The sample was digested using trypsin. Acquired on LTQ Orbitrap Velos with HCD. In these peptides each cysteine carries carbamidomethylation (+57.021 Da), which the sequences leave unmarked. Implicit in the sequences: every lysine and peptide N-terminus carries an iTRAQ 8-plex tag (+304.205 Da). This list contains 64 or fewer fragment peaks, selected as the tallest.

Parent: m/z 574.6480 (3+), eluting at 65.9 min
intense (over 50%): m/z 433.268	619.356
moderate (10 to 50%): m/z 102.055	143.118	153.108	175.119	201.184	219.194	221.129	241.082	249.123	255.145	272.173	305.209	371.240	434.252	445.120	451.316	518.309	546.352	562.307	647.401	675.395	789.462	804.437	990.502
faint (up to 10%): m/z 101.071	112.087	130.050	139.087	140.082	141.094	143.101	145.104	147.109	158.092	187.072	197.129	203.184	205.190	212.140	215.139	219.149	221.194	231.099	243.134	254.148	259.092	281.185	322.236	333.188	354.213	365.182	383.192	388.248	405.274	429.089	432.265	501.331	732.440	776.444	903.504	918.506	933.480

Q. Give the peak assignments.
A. 175.119 y1 | 272.173 y2 | 371.240 y3 | 518.309 y4 | 619.356 y5 | 732.440 y6 | 789.462 y7 | 918.506 y8 | 433.268 b1 | 546.352 b2 | 675.395 b3 | 804.437 b4 | 933.480 b5 | 990.502 b6 | 158.092 y1-NH3 | 255.145 y2-NH3 | 354.213 y3-NH3 | 405.274 a1 | 647.401 a3 | 776.444 a4 | 187.072 int. EG | 197.129 int. VP | 215.139 int. IT | 221.129 int. TF-CO | 231.099 int. EE-CO | 241.082 int. EE-H2O | 243.134 int. LE | 249.123 int. TF | 259.092 int. EE | 101.071 imm. Q | 102.055 imm. E | 112.087 imm. R-NH3 | 305.209 tag ion

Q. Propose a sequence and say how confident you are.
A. QLEEEGITFVPR [99%]

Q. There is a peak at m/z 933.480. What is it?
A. The peak at m/z 933.480 belongs to b5, i.e. the first 5 residues (QLEEE), charge 1+.